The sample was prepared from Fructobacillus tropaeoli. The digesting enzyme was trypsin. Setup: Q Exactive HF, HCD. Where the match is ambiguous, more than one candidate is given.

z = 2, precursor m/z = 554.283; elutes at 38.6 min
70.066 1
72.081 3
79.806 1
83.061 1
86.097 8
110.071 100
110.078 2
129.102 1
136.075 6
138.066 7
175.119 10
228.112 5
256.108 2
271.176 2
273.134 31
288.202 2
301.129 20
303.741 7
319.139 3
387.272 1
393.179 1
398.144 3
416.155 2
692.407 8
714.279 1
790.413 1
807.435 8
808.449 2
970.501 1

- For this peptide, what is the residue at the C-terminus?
  R, that is, arginine.

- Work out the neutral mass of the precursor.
  Using (m/z − 1.00728) × 2, the mass is 1106.551 Da.

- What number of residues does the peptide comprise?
  Residues: 8.

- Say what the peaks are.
  y1 +R = 175.119; y3 +LV = 387.272; y6 +QYE = 807.435; y7 +Y = 970.501; b2 +HY = 301.129; y6-NH3 = 790.413; a2 = 273.134; immonium V = 72.081; immonium L/I = 86.097; immonium H = 110.071; immonium Y = 136.075

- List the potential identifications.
  HYQYELVR, probability 95%

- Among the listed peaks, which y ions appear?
  y1, y3, y6 and y7.

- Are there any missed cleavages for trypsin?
  No missed sites.

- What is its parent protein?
  DNA-directed RNA polymerase beta subunit (FTRO_0090020, A0A3F3H163), residues 108 to 115.